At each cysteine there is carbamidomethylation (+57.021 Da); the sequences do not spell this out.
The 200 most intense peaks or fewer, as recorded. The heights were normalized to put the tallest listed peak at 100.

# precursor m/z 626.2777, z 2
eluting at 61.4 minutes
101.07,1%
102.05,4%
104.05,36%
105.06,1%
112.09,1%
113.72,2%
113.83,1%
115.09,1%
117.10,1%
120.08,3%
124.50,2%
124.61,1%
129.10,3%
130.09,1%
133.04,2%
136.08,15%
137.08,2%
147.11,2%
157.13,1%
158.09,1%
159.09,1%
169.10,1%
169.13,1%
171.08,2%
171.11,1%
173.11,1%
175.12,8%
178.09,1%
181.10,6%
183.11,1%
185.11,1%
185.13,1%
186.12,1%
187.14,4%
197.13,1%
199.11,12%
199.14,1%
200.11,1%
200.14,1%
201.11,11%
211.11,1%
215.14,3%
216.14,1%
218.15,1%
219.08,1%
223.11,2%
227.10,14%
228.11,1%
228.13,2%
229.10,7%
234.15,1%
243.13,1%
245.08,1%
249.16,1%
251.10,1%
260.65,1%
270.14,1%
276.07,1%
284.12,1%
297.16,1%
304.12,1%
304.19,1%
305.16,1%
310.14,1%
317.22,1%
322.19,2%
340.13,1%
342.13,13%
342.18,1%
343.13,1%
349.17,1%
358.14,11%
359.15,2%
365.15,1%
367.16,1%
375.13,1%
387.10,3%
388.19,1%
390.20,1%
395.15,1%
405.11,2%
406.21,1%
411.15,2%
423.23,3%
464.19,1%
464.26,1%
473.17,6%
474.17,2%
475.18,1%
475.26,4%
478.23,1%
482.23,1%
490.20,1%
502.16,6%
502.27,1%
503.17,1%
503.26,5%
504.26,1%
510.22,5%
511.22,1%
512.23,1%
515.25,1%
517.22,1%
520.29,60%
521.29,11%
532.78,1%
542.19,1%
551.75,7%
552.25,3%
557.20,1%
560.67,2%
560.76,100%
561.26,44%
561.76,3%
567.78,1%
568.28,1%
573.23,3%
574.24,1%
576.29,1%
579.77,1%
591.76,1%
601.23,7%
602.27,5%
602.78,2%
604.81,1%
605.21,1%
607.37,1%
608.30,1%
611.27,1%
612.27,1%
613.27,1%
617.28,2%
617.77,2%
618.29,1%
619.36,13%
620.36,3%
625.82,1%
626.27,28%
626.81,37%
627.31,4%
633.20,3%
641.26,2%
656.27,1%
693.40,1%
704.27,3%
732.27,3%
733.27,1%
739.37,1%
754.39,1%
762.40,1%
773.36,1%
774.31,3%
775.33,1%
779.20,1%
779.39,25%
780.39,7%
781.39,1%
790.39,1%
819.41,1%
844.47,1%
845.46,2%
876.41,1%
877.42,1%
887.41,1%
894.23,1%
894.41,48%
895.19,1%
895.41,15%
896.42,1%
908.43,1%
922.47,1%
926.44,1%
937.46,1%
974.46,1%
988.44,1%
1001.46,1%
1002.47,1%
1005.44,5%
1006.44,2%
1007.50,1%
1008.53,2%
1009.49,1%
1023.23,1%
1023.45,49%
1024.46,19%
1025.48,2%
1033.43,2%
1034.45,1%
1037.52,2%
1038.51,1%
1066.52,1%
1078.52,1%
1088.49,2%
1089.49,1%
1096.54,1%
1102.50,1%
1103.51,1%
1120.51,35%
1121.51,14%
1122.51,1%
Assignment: no reliable match
Measured neutral mass: 1250.541 Da

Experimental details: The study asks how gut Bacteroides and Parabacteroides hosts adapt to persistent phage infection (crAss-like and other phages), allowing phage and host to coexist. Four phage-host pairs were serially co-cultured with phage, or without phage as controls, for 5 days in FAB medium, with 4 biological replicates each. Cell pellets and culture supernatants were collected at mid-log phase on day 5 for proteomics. Digested with trypsin. The instrument was Orbitrap Exploris 480, and the fragmentation method was HCD.